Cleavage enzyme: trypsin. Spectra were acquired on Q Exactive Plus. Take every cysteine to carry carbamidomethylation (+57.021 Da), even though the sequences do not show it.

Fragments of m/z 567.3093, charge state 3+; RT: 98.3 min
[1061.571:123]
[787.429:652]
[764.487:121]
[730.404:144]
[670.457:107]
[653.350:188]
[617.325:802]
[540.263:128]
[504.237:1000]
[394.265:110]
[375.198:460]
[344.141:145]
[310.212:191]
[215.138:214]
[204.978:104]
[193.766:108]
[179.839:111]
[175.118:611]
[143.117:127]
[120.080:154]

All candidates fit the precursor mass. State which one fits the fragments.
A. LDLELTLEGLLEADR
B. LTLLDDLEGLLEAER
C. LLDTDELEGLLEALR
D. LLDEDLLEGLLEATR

B, which is LTLLDDLEGLLEAER.

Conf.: 0.99
Annotated peaks: 175.118 y1, 215.138 b2, 310.212 b3-18, 344.141 int LDD, 375.198 y3, 504.237 y4, 617.325 y5, 653.350 b6-18, 730.404 y6, 787.429 y7